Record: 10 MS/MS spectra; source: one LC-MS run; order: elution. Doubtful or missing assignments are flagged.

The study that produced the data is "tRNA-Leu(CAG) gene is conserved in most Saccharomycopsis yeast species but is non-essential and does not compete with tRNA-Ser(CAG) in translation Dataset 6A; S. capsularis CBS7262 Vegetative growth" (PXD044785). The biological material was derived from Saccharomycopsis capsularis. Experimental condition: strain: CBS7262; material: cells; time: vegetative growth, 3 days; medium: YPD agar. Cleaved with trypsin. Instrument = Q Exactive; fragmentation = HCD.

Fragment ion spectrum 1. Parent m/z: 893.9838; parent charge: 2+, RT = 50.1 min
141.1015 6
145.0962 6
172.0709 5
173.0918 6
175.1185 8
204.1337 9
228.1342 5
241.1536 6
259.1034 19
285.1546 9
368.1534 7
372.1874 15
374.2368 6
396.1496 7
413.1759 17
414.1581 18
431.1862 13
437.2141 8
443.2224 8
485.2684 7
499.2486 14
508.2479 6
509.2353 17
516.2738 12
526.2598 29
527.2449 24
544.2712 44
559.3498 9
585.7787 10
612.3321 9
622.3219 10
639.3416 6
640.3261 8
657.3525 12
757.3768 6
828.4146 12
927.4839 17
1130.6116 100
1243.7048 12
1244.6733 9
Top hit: TASGNIIPSSTGAAK[+57.0215]AVGK, probability 40%; else other, probability 60%
Observed mass: 1785.953 Da
Annotated peaks:
  145.0962 a2
  172.0709 int. GN
  173.0918 b2
  204.1337 y2
  228.1342 int. NI
  259.1034 int. SGN
  285.1546 int. GNI
  372.1874 int. SGNI
  374.2368 y4
  413.1759 b5-H2O
  414.1581 b5-NH3
  431.1862 b5
  516.2738 a6
  526.2598 b6-H2O
  527.2449 b6-NH3
  544.2712 b6
  559.3498 y5
  639.3416 b7-H2O
  640.3261 b7-NH3
  657.3525 b7
  1130.6116 y12
  1243.7048 y13

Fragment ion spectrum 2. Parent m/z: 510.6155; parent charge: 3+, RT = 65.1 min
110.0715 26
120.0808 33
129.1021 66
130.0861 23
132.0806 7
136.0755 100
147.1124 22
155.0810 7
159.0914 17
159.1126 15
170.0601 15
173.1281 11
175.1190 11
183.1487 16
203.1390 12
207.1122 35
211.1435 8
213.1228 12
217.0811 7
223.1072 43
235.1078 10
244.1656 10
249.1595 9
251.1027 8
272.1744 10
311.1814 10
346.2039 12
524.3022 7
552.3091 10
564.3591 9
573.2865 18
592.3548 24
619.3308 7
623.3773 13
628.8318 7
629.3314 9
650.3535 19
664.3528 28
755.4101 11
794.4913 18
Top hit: KSEEVYPGRPLAIA, probability 80%; else other, probability 20%
Observed mass: 1528.825 Da
Annotated peaks:
  136.0755 imm Y
  203.1390 y2
  311.1814 int. PGR
  573.2865 b5
  592.3548 int. PGRPLA
  628.8318 b11++
  629.3314 b11++ 13C
  664.3528 b12++
  794.4913 y8

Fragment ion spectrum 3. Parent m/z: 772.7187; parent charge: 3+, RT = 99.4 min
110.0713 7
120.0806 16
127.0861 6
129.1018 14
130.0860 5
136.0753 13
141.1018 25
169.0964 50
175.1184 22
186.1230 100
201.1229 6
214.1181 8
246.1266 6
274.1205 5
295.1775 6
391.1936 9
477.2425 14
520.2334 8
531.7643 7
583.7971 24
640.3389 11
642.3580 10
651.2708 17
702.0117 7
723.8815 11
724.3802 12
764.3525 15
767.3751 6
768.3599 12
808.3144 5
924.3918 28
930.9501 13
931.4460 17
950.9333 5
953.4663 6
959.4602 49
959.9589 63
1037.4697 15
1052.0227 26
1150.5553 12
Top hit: NVK[+57.0215]GPVRENDILC[+57.0215]LMESER, probability 90%
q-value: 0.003
Protein match: Ribosomal 40S subunit protein S28B (DASC09_003420, A0AAV5QEH0)
Observed mass: 2315.134 Da
Annotated peaks:
  175.1184 y1
  186.1230 a2
  214.1181 b2
  246.1266 int. LC[+57.0215]-CO
  274.1205 int. LC[+57.0215]
  391.1936 y3
  520.2334 y4
  583.7971 b10++
  640.3389 b11++
  651.2708 y5
  764.3525 y6
  924.3918 y7
  930.9501 y15++
  931.4460 y15++ 13C
  950.9333 y16-NH3++
  959.4602 y16++
  959.9589 y16++ 13C
  1037.4697 y8
  1052.0227 y17++
  1150.5553 y9

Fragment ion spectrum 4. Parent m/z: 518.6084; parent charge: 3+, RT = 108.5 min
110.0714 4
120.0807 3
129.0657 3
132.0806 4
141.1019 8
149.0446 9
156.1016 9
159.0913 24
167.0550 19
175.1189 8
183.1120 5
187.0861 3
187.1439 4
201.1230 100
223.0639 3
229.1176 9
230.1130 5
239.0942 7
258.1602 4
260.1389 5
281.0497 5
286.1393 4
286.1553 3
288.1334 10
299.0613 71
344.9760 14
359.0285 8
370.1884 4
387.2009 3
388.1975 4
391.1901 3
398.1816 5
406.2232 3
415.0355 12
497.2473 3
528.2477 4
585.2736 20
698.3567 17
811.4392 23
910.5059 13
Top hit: no confident match
Observed mass: 1552.803 Da

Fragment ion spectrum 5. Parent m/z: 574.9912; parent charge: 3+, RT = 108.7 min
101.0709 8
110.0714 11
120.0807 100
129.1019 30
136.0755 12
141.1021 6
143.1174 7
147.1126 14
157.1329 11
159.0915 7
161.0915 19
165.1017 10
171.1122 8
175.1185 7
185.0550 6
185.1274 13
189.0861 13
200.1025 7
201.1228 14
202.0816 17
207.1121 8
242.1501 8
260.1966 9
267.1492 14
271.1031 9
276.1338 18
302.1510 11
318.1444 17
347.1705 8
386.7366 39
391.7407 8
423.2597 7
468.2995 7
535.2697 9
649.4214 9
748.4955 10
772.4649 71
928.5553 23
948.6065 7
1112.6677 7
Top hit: TSFFQAIGVPTK[+57.0215]ITR, probability 35%; else other, probability 65%
Observed mass: 1721.952 Da
Annotated peaks:
  101.0709 imm Q
  120.0807 imm F
  143.1174 int. IG-CO
  157.1329 int. AI-CO
  161.0915 a2
  171.1122 int. IG
  175.1185 y1
  185.1274 int. AI
  189.0861 b2
  200.1025 int. QA
  242.1501 int. AIG
  276.1338 int. FQ
  318.1444 b3-H2O
  347.1705 int. FQA
  386.7366 y6++
  772.4649 y6
  928.5553 y8
  1112.6677 y10

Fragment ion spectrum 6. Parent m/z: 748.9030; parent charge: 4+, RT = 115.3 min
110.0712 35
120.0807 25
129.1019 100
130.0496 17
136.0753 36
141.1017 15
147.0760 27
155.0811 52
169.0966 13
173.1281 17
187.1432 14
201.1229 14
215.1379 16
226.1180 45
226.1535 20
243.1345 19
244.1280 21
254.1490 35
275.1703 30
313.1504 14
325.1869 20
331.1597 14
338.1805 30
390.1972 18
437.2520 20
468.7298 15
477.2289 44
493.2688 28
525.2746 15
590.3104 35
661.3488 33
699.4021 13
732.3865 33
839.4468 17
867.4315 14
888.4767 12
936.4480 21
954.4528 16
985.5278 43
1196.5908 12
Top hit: LSHVSTGGGASLELLEGK[+57.0215]TLPGVAALSDKQ, probability 60%; else LSHVSTGGGASLELLE[+57.0215]GKTLPGVAALSDKQ, probability 5%; else other, probability 35%
Observed mass: 2991.583 Da
Annotated peaks (best match):
  110.0712 imm H
  130.0496 y1-NH3
  147.0760 y1
  155.0811 int. PG
  173.1281 a2
  187.1432 int. TL-CO
  201.1229 b2
  215.1379 int. TL
  243.1345 int. LE
  244.1280 int. DK
  254.1490 int. PGV
  275.1703 y2
  313.1504 int. SDK-H2O
  325.1869 int. PGVA
  331.1597 int. SDK
  338.1805 b3
  390.1972 y3
  437.2520 b4
  468.7298 b11-H2O++
  477.2289 y4
  493.2688 y10++
  525.2746 b12-H2O++
  590.3104 y5
  661.3488 y6
  732.3865 y7
  867.4315 b10
  888.4767 y9
  936.4480 b11-H2O
  954.4528 b11
  985.5278 y10
  1196.5908 b13

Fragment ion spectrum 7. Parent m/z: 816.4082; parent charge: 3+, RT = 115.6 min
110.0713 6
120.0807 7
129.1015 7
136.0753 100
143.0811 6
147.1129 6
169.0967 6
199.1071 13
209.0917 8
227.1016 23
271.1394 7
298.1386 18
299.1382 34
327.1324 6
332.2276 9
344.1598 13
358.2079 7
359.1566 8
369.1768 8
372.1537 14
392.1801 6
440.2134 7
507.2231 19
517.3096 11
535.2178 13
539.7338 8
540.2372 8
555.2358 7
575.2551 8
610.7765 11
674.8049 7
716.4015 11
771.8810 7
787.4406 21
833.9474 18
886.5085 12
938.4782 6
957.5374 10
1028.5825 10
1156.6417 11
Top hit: EPYYLDPEAAAAGAAAVAAQGQK[+57.0215]K, probability 40%; else other, probability 60%
Observed mass: 2446.203 Da
Annotated peaks:
  129.1015 y1-H2O
  136.0753 imm Y
  143.0811 int. AA
  147.1129 y1
  199.1071 a2
  209.0917 b2-H2O
  227.1016 b2
  271.1394 int. AAQ
  298.1386 int. PEA
  299.1382 int. YY-CO
  327.1324 int. YY
  332.2276 y2
  369.1768 int. PEAA
  372.1537 b3-H2O
  392.1801 int. YLD
  440.2134 int. YYL
  517.3096 y4
  535.2178 b4-H2O
  716.4015 y6
  787.4406 y7
  833.9474 y18++
  886.5085 y8
  957.5374 y9
  1028.5825 y10
  1156.6417 y12

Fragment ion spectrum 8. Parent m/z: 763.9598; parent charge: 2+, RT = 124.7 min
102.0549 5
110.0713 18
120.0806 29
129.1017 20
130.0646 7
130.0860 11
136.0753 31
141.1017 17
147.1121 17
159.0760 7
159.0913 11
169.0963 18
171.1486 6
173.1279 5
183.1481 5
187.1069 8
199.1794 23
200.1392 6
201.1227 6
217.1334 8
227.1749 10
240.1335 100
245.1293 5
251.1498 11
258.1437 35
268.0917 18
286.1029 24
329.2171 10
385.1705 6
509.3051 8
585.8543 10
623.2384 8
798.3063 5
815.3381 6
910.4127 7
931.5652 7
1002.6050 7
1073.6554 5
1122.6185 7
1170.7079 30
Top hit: ASVVPAASSLVITALK, probability 90%
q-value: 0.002
Protein match: L15 (DASC09_050750, A0AAV5QS56)
Observed mass: 1525.905 Da
Annotated peaks:
  129.1017 y1-H2O
  130.0860 y1-NH3
  147.1121 y1
  159.0760 b2
  240.1335 b3-H2O
  258.1437 b3
  585.8543 y12++
  931.5652 y9
  1002.6050 y10
  1073.6554 y11
  1170.7079 y12

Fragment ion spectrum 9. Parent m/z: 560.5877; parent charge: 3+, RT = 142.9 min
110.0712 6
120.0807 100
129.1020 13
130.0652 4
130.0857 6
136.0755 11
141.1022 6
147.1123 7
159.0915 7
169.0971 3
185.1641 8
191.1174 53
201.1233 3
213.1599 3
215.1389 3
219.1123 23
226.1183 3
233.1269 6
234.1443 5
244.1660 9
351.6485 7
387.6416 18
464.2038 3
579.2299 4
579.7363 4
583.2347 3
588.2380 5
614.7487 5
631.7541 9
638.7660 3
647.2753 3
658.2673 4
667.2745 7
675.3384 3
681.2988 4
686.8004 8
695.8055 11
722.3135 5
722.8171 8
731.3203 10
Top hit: AFAPYADLIWMESK + a calcium ion in place of two protons (+37.947 Da) (site open), probability 40%; else other, probability 60%
Observed mass: 1678.741 Da
Annotated peaks:
  120.0807 imm F
  129.1020 y1-H2O
  130.0857 y1-NH3
  136.0755 imm Y
  141.1022 int. AP-CO
  147.1123 y1
  159.0915 imm W
  169.0971 int. AP
  191.1174 a2
  219.1123 b2
  234.1443 y2
  464.2038 y11+++
  638.7660 y10-NH3++
  647.2753 y10++
  686.8004 y11-H2O++
  695.8055 y11++
  722.3135 y12-H2O++
  722.8171 y12-H2O++ 13C
  731.3203 y12++

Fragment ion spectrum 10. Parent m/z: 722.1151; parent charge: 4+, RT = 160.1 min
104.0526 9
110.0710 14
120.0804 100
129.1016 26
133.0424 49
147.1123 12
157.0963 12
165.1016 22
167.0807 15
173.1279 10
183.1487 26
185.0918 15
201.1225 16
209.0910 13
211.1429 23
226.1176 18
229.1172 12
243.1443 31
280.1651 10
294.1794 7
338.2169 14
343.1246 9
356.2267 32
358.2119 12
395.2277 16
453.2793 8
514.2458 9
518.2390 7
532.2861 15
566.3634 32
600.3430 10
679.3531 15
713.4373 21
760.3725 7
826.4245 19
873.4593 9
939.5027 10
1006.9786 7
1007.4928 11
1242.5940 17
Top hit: none found
Observed mass: 2884.431 Da